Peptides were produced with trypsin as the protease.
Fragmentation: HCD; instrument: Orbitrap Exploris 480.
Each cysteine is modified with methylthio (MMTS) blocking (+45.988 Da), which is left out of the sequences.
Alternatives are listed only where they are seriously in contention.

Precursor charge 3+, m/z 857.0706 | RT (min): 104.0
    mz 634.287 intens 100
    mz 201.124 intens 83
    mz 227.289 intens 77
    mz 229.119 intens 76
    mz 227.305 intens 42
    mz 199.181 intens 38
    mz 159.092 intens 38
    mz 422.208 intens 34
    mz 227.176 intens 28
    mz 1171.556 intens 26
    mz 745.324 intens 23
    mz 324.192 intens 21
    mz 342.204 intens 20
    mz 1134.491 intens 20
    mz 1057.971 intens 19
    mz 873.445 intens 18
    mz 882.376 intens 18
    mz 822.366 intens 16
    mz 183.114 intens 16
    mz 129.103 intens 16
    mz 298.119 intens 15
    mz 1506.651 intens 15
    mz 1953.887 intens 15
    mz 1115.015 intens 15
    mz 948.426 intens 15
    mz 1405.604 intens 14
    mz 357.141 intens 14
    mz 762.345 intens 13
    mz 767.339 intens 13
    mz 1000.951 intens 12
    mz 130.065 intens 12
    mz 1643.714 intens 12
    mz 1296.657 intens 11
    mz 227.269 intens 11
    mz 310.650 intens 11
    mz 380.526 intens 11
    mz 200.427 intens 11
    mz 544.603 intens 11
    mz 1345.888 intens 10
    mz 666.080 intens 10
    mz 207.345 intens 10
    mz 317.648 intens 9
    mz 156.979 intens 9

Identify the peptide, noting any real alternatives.
EVLIDGWLHTGDVGEWQPDGSMK (very high, 99%)

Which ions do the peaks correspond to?
* 422.208 = y4
* 634.287 = y6 +PD
* 317.648 = y6(2+)
* 762.345 = y7 +Q
* 948.426 = y8 +W
* 1134.491 = y10 +GE
* 1405.604 = y13 +GDV
* 1506.651 = y14 +T
* 1643.714 = y15 +H
* 822.366 = y15(2+)
* 1057.971 = y19(2+)
* 229.119 = b2 +EV
* 342.204 = b3 +L
* 129.103 = y1-H2O
* 745.324 = y7-NH3
* 324.192 = b3-H2O
* 201.124 = a2
* 199.181 = internal LI-CO
* 227.176 = internal LI
* 357.141 = internal PDGS
* 159.092 = imm. W

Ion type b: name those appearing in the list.
b2 and b3.

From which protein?
Long chain acyl-CoA synthetase 4 (LACS4, Q9T0A0), residues 491 to 513; number of other genes with the same peptide: 3.